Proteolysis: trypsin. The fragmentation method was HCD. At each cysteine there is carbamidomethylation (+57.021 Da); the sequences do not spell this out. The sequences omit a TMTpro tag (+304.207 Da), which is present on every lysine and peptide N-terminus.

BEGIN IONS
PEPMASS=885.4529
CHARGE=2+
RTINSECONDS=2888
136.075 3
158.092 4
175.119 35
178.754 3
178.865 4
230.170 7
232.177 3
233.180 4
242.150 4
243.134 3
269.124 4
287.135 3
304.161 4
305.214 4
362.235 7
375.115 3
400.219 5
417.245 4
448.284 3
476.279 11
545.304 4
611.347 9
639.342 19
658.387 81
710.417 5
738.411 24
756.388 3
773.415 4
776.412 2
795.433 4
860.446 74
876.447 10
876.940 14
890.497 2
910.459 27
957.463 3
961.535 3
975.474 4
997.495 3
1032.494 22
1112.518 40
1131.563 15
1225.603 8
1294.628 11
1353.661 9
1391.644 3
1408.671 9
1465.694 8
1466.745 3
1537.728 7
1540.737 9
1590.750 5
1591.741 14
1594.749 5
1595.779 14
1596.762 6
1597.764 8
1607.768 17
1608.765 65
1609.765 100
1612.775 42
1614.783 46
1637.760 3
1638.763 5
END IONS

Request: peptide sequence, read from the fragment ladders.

The precursor, m/z 885.4529 with charge state 2+, has neutral mass 1768.891 Da.

y series from the C-terminal end, starting value H2O + H+ (19.018):
y1 175.119: +156.101 = R
y2 304.161: +129.042 = E
y3 417.245: +113.084 = L/I
y4 545.304: +128.059 = Q
y5 658.387: +113.083 = L/I
y6 773.415: +115.028 = D
y7 860.446: +87.031 = S
y8 975.474: +115.028 = D
y9 1032.494: +57.020 = G
y10 1131.563: +99.069 = V
y11 1294.628: +163.065 = Y
y12 1408.671: +114.043 = N
Last y ion to whole peptide (MH+): 361.23 = G with the terminal +304.21

With a proton (1.007) as the starting point, the b ladder from the N-terminus reads:
b1 362.235: +361.228 = G with the terminal +304.21
b2 476.279: +114.044 = N
b3 639.342: +163.063 = Y
b4 738.411: +99.069 = V
b5 795.433: +57.022 = G
b6 910.459: +115.026 = D
b7 997.495: +87.036 = S
b8 1112.518: +115.023 = D
b9 1225.603: +113.085 = L/I
b10 1353.661: +128.058 = Q
b11 1466.745: +113.084 = L/I
b12 1595.779: +129.034 = E
The last b ion falls 156.11 short of MH+ minus water, which corresponds to R

GNYVGDSDLQLER is the matched peptide, and its calculated mass is 1768.892 Da. The masses do not tell L from I, so that choice is not read from the ladders.

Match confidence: 99%
Matched peaks: 136.075 = imm. Y, 158.092 = y1-17, 175.119 = y1, 242.150 = internal LQ, 243.134 = internal LE, 287.135 = y2-17, 304.161 = y2, 305.214 = intact tag, 362.235 = b1, 375.115 = internal GDSD, 400.219 = y3-17, 417.245 = y3, 448.284 = a2, 476.279 = b2, 545.304 = y4, 611.347 = a3, 639.342 = b3, 658.387 = y5, 710.417 = a4, 738.411 = b4, 756.388 = y6-17, 773.415 = y6, 795.433 = b5, 860.446 = y7, 876.447 = parent-18^2+, 876.940 = parent-17^2+, 910.459 = b6, 957.463 = y8-18, 975.474 = y8, 997.495 = b7, 1032.494 = y9, 1112.518 = b8, 1131.563 = y10, 1225.603 = b9, 1294.628 = y11, 1353.661 = b10, 1391.644 = y12-17, 1408.671 = y12, 1466.745 = b11, 1595.779 = b12